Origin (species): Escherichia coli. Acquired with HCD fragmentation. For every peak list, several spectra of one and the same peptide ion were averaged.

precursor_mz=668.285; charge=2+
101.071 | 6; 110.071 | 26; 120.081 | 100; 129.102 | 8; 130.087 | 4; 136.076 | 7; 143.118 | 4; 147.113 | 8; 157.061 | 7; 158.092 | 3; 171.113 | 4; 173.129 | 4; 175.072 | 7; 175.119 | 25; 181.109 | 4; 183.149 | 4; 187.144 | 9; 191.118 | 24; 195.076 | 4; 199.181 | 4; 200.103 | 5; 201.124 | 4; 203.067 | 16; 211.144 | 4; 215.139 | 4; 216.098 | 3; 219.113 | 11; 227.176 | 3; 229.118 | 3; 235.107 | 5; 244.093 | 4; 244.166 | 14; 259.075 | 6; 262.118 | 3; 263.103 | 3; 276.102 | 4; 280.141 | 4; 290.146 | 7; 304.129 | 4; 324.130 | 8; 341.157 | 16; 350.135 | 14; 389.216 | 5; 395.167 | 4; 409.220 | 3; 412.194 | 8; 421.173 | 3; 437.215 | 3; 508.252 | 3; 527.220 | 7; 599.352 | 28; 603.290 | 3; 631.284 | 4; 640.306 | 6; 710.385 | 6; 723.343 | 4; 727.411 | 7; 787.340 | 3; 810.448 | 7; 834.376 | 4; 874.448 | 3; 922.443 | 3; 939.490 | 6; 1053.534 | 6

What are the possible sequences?
SDFAQM(+15.99)LDAHAN - 0.99

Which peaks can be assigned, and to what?
m/z 120.08: imm F
m/z 110.07: imm H
m/z 191.12: internal-FA-CO
m/z 203.07: b2
m/z 341.16: y3
m/z 350.14: b3
m/z 219.11: internal-FA
m/z 324.13: y3-NH3
m/z 412.19: y4
m/z 175.07: a2
m/z 527.22: y5
m/z 101.07: imm Q
m/z 640.31: y6
m/z 235.11: internal-DF-CO
m/z 200.10: internal-AQ
m/z 395.17: y4-NH3
m/z 723.34: y7-CH4SO
m/z 201.12: internal-LD-CO
m/z 276.10: internal-QM(+15.99)
m/z 280.14: internal-AHA
m/z 787.34: y7
m/z 437.22: internal-LDAH
m/z 922.44: y9-CH4SO
m/z 421.17: b4
m/z 263.10: internal-DF
m/z 229.12: internal-LD

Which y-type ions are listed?
y3, y4, y5, y6 and y7.

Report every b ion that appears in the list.
b2, b3 and b4.